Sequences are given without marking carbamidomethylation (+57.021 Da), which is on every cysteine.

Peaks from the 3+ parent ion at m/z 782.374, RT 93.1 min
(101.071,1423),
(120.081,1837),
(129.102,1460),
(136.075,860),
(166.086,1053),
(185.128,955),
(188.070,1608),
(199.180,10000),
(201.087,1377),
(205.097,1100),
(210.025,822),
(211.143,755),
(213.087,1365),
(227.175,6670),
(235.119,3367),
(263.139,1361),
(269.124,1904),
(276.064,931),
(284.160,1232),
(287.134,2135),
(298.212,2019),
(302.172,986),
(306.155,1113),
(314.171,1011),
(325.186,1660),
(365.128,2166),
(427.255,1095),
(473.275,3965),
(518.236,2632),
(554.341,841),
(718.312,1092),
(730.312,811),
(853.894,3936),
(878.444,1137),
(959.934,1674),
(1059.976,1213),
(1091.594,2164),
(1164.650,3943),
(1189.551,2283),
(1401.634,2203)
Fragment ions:
internal LA: 185.128
a2: 199.180
internal AE: 201.087
y1: 205.097
internal PD: 213.087
b2: 227.175
internal PH: 235.119
internal DC: 276.064
b3: 298.212
internal PHA: 306.155
internal LAE: 314.171
y2: 365.128
b4: 427.255
internal PDPHA: 518.236
y14++: 853.894
y16++: 959.934
y18++: 1059.976
y9: 1189.551
y11: 1401.634
Proposed peptide: ILAEPDPHAPDPEKLELDCW - good, 90%
PTMs: only the fixed ones
Formula: C105H157N25O34S
Calculated mass: 2344.1045 Da
Intensity explained: 59%
Protein: Set1/Ash2 histone methyltransferase complex subunit ASH2 (ASH2L, Q9UBL3)
Residues: 344-363
Organism: Homo sapiens

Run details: Species: Homo sapiens. Sample details: material: prefrontal cortex, sarkosyl-insoluble filament extract; clinical group: FTLD-TDP type C; extract: sarkosyl-insoluble, chymotrypsin digest; fraction: 2. Proteolysis: chymotrypsin. For these measurements the instrument was Q Exactive Plus and fragmentation was done by HCD.